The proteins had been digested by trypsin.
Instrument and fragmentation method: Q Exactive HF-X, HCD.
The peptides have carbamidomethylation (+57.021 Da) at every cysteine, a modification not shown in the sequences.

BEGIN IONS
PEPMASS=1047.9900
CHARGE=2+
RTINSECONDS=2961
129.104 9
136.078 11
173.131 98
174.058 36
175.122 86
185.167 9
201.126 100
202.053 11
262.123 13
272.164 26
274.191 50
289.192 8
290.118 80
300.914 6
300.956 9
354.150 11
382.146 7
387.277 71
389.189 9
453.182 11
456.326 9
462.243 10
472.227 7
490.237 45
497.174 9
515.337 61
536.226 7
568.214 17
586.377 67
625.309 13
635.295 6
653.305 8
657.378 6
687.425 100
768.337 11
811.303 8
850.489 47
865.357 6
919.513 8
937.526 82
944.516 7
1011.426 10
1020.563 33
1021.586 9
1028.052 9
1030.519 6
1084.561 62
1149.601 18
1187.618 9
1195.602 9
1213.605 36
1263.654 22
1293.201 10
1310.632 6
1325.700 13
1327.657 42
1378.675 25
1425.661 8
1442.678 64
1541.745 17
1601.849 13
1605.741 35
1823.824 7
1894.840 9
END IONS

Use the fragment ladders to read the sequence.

The precursor is at m/z 1047.9900, its charge is 2+, and its neutral mass is 2093.965 Da.

y ions: C-terminus first, starting mass water plus a proton (19.018):
y1 175.122: +156.104 = R
y2 274.191: +99.069 = V
y3 387.277: +113.086 = L/I
y4 515.337: +128.060 = Q
y5 586.377: +71.040 = A
y6 687.425: +101.048 = T
y7 850.489: +163.064 = Y
y8 937.526: +87.037 = S
y9 1084.561: +147.035 = M(+15.99)
y10 1213.605: +129.044 = E
y11 1327.657: +114.052 = N
y12 1442.678: +115.021 = D
y13 1605.741: +163.063 = Y
y ion 1823.824: +218.083 = a gap that fits A + M(+15.99), or M + S (order open)
From the last y ion up to MH+: 271.15 = an unread stretch

b series (read from the N-terminus; start 1.007, a proton):
b2 201.126: +200.119 = a gap that fits L/I + S, or T + V (order open)
b3 272.164: +71.038 = A
b ion 490.237: +218.073 = a gap that fits A + M(+15.99), or M + S (order open)
b ion 653.305: +163.068 = Y
b ion 768.337: +115.032 = D
b ion 1011.426: +243.089 = a gap that fits D + Q, or E + N, or G + W (order open)

From these steps alone: [gap 200.119]A[gap 218.073]YDNEM(ox)SYTAQLVR. L is written for L/I.

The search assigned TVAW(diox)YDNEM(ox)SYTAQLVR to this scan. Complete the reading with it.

200.119: TV, 200.116 by calculation
218.073: W(diox), 218.069 by calculation
Calculated mass 2093.936 Da; observed 2093.965 Da.

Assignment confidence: 0.90
Fragment ions: [(175.122, "y1+"), (274.191, "y2+"), (387.277, "y3+"), (515.337, "y4+"), (586.377, "y5+"), (687.425, "y6+"), (850.489, "y7+"), (937.526, "y8+"), (1084.561, "y9+"), (1213.605, "y10+"), (1327.657, "y11+"), (1442.678, "y12+"), (1605.741, "y13+"), (1823.824, "y14+"), (1894.840, "y15+"), (201.126, "b2+"), (272.164, "b3+"), (490.237, "b4+"), (653.305, "b5+"), (768.337, "b6+"), (1011.426, "b8+"), (919.513, "y8-H2O+"), (1020.563, "y9-CH4SO+"), (1149.601, "y10-CH4SO+"), (1195.602, "y10-H2O+"), (1263.654, "y11-CH4SO+"), (1310.632, "y11-NH3+"), (1378.675, "y12-CH4SO+"), (1425.661, "y12-NH3+"), (1541.745, "y13-CH4SO+"), (472.227, "b4-H2O+"), (635.295, "b5-H2O+"), (173.131, "a2+"), (462.243, "a4+"), (625.309, "a5+"), (262.123, "int. AW(diox)-CO"), (290.118, "int. AW(diox)"), (354.150, "int. W(diox)Y-CO"), (382.146, "int. W(diox)Y"), (389.189, "int. VAW(diox)"), (453.182, "int. AW(diox)Y"), (497.174, "int. W(diox)YD"), (568.214, "int. AW(diox)YD"), (136.078, "imm(Y)")]